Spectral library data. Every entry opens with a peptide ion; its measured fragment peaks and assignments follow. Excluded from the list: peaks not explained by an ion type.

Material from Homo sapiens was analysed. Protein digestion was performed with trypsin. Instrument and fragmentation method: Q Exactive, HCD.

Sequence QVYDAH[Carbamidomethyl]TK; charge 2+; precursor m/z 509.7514
129.102 79 y1-H2O
130.086 16 y1-NH3
136.076 100 imm Y
147.113 16 y1
200.140 54 a2
210.124 30 b2-H2O
211.108 5 b2-NH3
228.134 17 b2
248.139 11 y4-H2O^2+
248.161 10 y2
266.127 17 int(AH[Carbamidomethyl])
314.655 11 y5^2+
377.168 27 b6-H2O^2+
381.152 11 int(DAH[Carbamidomethyl])
387.186 5 y6-H2O^2+
396.188 20 y6^2+
424.233 9 y3-H2O
427.692 10 b7-H2O^2+
442.241 25 y3
488.214 15 b4-H2O
495.268 6 y4-H2O
500.747 40 precursor-H2O^2+
513.279 29 y4
544.216 23 int(YDAH[Carbamidomethyl])
559.250 13 b5-H2O
610.297 23 y5-H2O
628.306 77 y5
773.353 28 y6-H2O
791.367 82 y6
Reliability: probable, 90%

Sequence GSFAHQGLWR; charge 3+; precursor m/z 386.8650
145.061 13 b2
158.092 7 y1-NH3
159.092 22 imm W
175.119 34 y1
181.109 14 int(AH-CO)
209.103 47 int(AH)
266.125 13 int(HQ)
337.162 8 int(AHQ)
344.172 13 y2-NH3
356.171 15 int(FAH)
361.198 27 y2
398.714 60 y6^2+
425.719 11 y7-NH3^2+
434.233 26 y7^2+
474.282 32 y3
499.255 4 y8-NH3^2+
507.768 10 y8^2+
514.279 3 y4-NH3
531.304 70 y4
642.337 27 y5-NH3
659.362 100 y5
796.420 18 y6
867.457 4 y7
Reliability: secure, 99%

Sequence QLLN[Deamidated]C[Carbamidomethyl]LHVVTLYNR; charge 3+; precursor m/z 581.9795
136.076 17 imm Y
175.119 24 y1
201.124 10 int(VT)
209.140 8 int(HV-CO)
214.155 22 a2
224.140 12 b2-H2O
225.124 6 b2-NH3
229.117 8 int(LN[Deamidated])
237.135 11 int(HV)
242.151 6 b2
251.150 8 int(LH)
272.136 9 y2-NH3
276.065 11 int(N[Deamidated]C[Carbamidomethyl])
289.162 6 y2
389.148 10 int(LN[Deamidated]C[Carbamidomethyl])
411.184 7 int(C[Carbamidomethyl]LH)
431.716 36 b7-H2O^2+
452.223 19 y3
481.251 9 b8-H2O^2+
501.280 27 y8^2+
526.209 18 int(N[Deamidated]C[Carbamidomethyl]LH)
565.308 17 y4
575.973 12 precursor-H2O^3+
576.309 16 precursor-NH3^3+
612.281 15 b5-H2O
637.840 15 y10^2+
666.357 61 y5
695.352 26 y11^2+
725.364 25 b6-H2O
751.893 20 y12^2+
765.425 100 y6
864.494 66 y7
1001.551 37 y8
Reliability: secure, 99%